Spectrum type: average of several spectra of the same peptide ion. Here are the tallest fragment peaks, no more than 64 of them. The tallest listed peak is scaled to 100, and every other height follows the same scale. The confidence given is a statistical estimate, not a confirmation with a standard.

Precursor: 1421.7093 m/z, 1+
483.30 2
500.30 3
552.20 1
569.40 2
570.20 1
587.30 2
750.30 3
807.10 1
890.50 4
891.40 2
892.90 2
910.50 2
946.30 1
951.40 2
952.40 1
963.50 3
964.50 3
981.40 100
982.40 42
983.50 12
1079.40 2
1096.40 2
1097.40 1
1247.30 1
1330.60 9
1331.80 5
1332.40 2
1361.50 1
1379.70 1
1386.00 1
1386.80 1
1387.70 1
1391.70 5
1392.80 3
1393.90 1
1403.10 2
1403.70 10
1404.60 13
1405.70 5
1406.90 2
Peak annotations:
500.30	y4
750.30	y6
981.40	y8
1403.70	prec-H2O
1404.60	prec-NH3
982.40	y8 iso1
Top candidate: LLVDAC(+57.02)YSPVER, confident
Formula: C62H100N16O20S
Calculated monoisotopic mass: 1420.7021 Da
Explained intensity: 66%
Species: Escherichia coli
Residues whose order the peaks leave open: L1-D4, A5-C6, Y7-S8, P9-R12

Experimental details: Sample species: Escherichia coli. The experiment used CID for fragmentation. MS2 resolution: low (0.5 m/z tolerance).